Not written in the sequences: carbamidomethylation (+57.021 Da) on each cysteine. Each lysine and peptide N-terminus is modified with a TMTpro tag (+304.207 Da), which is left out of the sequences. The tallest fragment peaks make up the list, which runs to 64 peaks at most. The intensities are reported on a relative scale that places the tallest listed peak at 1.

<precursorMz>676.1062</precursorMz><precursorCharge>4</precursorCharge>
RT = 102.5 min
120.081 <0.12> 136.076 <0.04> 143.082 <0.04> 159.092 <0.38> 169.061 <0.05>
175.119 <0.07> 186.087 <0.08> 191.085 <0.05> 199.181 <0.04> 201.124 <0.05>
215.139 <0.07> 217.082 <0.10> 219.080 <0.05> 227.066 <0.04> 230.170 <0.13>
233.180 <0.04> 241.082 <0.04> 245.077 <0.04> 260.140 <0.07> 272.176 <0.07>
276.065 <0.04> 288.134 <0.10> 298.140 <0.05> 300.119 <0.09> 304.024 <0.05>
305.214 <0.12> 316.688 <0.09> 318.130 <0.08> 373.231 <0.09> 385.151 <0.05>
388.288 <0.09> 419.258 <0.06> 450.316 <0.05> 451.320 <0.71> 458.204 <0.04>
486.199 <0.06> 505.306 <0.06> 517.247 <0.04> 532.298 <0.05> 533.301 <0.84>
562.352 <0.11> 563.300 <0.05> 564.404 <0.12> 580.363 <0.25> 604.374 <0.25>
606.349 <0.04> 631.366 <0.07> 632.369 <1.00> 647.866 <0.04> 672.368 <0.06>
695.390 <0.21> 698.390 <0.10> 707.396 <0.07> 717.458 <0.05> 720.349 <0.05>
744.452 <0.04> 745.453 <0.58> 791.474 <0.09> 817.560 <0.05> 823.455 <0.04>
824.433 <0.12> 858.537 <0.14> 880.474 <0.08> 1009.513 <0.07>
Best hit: GGNVLITDTWISMGQEDEK (prob. 0.99)
Modifications: only the fixed ones; Formula: C105[13C]14H191N25[15N]4O39S; Theoretical neutral mass: 2700.3926 Da; Precursor error: +1.2 ppm; Backbone bonds with an ion: 10 of 18; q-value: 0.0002; Source protein: Ornithine transcarbamylase, mitochondrial (Otc, P00481); Protein positions: 256-274; Neutral mass: 2700.396 Da; Stretches of unproven order: G1-G2, T7-M13, G14-Q15
Annotation: {"y1": 451.320, "y2": 580.363, "y3": 695.390, "y4": 824.433, "y6": 1009.513, "b2": 419.258, "b3": 533.301, "b4": 632.369, "b5": 745.453, "b6": 858.537, "y2-H2O": 562.352, "a3": 505.306, "a4": 604.374, "a5": 717.458, "internal GQ": 186.087, "internal SM-CO": 191.085, "internal IS": 201.124, "internal IT": 215.139, "internal TD": 217.082, "internal SM": 219.080, "internal ED-H2O": 227.066, "internal ED": 245.077, "internal TW-CO": 260.140, "internal TW": 288.134, "internal TDT-H2O": 300.119, "internal TDT": 318.130, "Imm-W": 159.092, "intact tag": 305.214}

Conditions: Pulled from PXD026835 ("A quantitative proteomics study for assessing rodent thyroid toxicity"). In terms of species, the sample is from Rattus norvegicus. Proteolysis was carried out with trypsin. Acquired on Q Exactive HF with HCD.